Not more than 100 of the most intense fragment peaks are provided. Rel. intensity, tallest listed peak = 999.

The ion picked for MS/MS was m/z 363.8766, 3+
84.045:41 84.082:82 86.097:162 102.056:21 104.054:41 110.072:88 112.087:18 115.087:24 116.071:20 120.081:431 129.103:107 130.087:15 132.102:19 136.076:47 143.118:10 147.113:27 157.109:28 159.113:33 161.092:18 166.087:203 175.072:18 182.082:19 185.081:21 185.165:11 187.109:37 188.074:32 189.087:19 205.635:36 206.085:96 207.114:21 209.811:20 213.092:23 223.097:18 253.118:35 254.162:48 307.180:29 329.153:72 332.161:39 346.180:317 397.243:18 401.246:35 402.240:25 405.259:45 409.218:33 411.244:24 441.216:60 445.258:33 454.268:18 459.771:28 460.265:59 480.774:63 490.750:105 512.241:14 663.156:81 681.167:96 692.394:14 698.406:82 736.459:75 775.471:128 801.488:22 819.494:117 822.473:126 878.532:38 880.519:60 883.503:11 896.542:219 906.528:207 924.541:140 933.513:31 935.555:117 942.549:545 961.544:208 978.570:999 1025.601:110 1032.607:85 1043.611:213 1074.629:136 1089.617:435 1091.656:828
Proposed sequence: RPRPTKTSF
Reliability: high, 99%
Formula: C48H80N16O13; Calculated monoisotopic mass: 1088.6091 Da; Mass error: -1.0 ppm; Share of listed intensity explained: 26%; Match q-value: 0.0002; Source protein: Zinc finger CCCH domain-containing protein 7B (ZC3H7B, Q9UGR2); Position in protein: 470-478; Observed mass: 1088.608 Da; Order not shown by the fragments: P4-K6
Fragment annotation: 1089.617 precursor | 120.081 immonium F | 896.542 a8 | 906.528 b8-18 | 166.087 y1 | 924.541 b8 | 819.494 b7-18 | 84.082 immonium K-17 | 736.459 b6 | 254.162 b2 | 205.635 b3^2 | 253.118 y2 | 933.513 y8 | 112.087 immonium R-17

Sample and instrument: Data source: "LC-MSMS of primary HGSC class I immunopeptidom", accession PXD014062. The analysed material came from Homo sapiens. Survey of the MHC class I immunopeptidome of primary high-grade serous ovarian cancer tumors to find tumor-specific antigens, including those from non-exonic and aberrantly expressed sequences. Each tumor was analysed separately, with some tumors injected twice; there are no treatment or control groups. The sample: material: ovarian tumor tissue; clinical group: high-grade serous ovarian carcinoma; extract: MHC class I immunoprecipitated peptides (W6/32). The experiment did not involve protease digestion of the sample. Analysis was carried out on Q Exactive HF.